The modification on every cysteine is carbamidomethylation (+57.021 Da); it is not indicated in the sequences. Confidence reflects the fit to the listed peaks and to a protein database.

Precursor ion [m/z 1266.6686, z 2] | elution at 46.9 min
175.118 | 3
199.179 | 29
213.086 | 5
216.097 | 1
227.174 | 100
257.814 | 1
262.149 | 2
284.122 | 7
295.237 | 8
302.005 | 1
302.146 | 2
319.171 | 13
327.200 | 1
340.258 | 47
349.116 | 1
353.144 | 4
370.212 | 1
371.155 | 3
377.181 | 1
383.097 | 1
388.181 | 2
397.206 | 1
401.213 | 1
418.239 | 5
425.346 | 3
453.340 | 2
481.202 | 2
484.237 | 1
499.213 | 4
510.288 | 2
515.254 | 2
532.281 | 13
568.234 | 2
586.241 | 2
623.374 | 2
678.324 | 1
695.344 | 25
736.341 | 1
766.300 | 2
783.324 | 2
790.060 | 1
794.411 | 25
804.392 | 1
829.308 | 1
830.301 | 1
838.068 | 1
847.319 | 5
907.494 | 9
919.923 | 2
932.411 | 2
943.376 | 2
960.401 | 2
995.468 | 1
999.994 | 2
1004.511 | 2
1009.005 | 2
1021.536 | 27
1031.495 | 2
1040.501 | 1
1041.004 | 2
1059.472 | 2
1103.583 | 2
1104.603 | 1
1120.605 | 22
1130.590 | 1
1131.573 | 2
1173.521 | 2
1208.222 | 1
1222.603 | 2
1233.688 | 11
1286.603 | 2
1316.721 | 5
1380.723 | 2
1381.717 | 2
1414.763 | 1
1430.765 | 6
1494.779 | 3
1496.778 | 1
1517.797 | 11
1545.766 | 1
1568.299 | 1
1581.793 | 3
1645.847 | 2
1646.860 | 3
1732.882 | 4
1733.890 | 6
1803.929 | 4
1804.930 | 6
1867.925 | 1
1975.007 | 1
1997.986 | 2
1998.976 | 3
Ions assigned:
m/z 175.118: y1 +R
m/z 262.149: y2 +S
m/z 319.171: y3 +G
m/z 418.239: y4 +V
m/z 532.281: y5 +N
m/z 695.344: y6 +Y
m/z 794.411: y7 +V
m/z 907.494: y8 +I
m/z 1021.536: y9 +N
m/z 1120.605: y10 +V
m/z 1233.688: y11 +I
m/z 1380.723: y12 +M[Oxidation]
m/z 1494.779: y13 +N
m/z 1581.793: y14 +S
m/z 1867.925: y17 +ASQ
m/z 1040.501: y19^2 +PD
m/z 227.174: b2 +IL
m/z 340.258: b3 +L
m/z 453.340: b4 +I
m/z 302.146: y3-17
m/z 401.213: y4-17
m/z 515.254: y5-17
m/z 1004.511: y9-17
m/z 1103.583: y10-17
m/z 1316.721: y12-64
m/z 1430.765: y13-64
m/z 1517.797: y14-64
m/z 1645.847: y15-64
m/z 1732.882: y16-64
m/z 1803.929: y17-64
m/z 1031.495: y19-18^2
m/z 199.179: a2
m/z 425.346: a4
m/z 213.086: int(PD)
m/z 216.097: int(SQ)
m/z 284.122: int(PDA)
m/z 327.200: int(IVN)
m/z 349.116: int(SNM[Oxidation])
m/z 371.155: int(PDAS)
m/z 377.181: int(VYN)
m/z 397.206: int(IPDA)
m/z 499.213: int(PDASQ)
m/z 586.241: int(PDASQS)
m/z 1041.004: y19^2 iso1
m/z 1381.717: y12 iso1
m/z 1646.860: y15-64 iso1
m/z 1733.890: y16-64 iso1
m/z 1804.930: y17-64 iso1
Match: ILLIPDASQSNM[Oxidation]IVNIVYNVGSR, near certain
PTMs: oxidation on M12
Molecular formula: C111H186N30O35S
Mass error: -7.5 ppm
Cleavages seen: 18 of 22
Protein: Peptidase family M16 domain protein (Fjoh_2253, A5FHP1)
Position in protein: 49-71
Species: Flavobacterium johnsoniae
Observed mass: 2531.323 Da
Residues the ladder does not order: P5-D6, A7-Q9

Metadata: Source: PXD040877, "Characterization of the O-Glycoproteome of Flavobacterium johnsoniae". The specimen is from Flavobacterium johnsoniae UW101. The enzyme used for digestion was trypsin. Instrument used: Orbitrap Fusion Lumos.